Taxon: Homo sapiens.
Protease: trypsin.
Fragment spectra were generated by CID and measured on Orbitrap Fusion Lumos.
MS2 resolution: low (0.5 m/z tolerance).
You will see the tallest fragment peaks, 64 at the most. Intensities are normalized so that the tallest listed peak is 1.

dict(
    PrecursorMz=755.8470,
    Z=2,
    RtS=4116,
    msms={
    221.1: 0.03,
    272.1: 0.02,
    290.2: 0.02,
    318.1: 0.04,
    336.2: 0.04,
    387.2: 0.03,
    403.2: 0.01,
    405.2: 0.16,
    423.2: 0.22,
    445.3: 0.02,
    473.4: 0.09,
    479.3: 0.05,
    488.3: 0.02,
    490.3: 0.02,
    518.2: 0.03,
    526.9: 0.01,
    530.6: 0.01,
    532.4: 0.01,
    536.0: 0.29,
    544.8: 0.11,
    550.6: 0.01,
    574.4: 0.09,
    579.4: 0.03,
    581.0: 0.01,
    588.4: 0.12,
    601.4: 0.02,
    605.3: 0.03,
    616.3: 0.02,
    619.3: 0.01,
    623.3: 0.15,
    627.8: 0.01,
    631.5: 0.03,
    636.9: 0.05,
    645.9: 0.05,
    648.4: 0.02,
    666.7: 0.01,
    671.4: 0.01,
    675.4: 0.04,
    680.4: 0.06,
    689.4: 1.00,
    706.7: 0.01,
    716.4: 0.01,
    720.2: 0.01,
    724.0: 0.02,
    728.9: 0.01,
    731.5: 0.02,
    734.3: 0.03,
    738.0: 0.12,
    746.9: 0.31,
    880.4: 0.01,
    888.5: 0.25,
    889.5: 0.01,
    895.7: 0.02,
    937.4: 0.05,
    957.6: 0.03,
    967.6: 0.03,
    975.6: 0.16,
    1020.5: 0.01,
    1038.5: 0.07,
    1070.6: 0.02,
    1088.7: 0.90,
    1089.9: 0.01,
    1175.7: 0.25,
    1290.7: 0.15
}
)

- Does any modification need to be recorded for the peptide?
  Yes, list a TMT 6/10/11-plex tag on the N-terminus.

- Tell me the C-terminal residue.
  That is aspartate (D).

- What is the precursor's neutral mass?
  The expression (m/z − 1.00728) × 2 evaluates to 1509.679 Da.

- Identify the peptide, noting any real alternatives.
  {"(+229.16)-GWTGQESLSDSD": "99%"}

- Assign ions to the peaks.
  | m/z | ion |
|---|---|
| 221.1 | y2 +SD |
| 336.2 | y3 +D |
| 423.2 | y4 +S |
| 623.3 | y6 +SL |
| 937.4 | y9 +GQE |
| 1038.5 | y10 +T |
| 473.4 | b2 +(+229.16)-GW |
| 574.4 | b3 +T |
| 631.5 | b4 +G |
| 888.5 | b6 +QE |
| 975.6 | b7 +S |
| 1088.7 | b8 +L |
| 1175.7 | b9 +S |
| 1290.7 | b10 +D |
| 318.1 | y3-H2O |
| 405.2 | y4-H2O |
| 518.2 | y5-H2O |
| 605.3 | y6-H2O |
| 734.3 | y7-H2O |
| 957.6 | b7-H2O |
| 1070.6 | b8-H2O |
| 731.5 | a5 |
| 746.9 | prec-H2O²⁺ |
| 889.5 | b6 iso1 |

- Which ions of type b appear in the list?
  b2, b3, b4, b6, b7, b8, b9 and b10.